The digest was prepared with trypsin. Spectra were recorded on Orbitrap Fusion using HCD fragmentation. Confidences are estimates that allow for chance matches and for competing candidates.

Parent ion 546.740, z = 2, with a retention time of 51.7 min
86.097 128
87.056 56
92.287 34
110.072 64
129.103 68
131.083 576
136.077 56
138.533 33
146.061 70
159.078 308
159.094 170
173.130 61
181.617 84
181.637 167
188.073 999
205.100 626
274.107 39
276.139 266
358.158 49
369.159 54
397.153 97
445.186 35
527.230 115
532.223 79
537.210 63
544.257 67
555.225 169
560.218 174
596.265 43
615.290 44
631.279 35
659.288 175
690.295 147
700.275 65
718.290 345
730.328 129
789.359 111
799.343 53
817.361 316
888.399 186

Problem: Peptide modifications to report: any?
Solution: Modifications to report: none.

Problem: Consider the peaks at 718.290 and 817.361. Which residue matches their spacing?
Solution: Peak-to-peak difference 99.071; matches valine (V), residue mass 99.068.

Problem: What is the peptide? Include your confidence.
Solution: SADSGHYVAW [99%]

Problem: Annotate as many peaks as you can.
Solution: {"205.100": "y1", "131.083": "a2", "718.290": "b7", "817.361": "b8", "159.078": "b2", "276.139": "y2", "888.399": "b9", "159.094": "imm W", "555.225": "b6", "690.295": "a7", "527.230": "a6", "789.359": "a8", "397.153": "int(DSGH)", "700.275": "b7-18", "110.072": "imm H", "537.210": "b6-18", "136.077": "imm Y", "799.343": "b8-18", "358.158": "int(GHY)", "274.107": "b3"}

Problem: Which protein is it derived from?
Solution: Ubiquitin carboxyl-terminal hydrolase 6 (UBP6, Q949Y0), residues 425 to 434; number of other genes with the same peptide: 4.

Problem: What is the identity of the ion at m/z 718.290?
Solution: At m/z 718.290 the ion is b7, which denotes the first 7 residues (SADSGHY), charge 1+.

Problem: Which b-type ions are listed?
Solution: b2, b3, b6, b7, b8 and b9.

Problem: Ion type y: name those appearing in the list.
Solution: y1 and y2.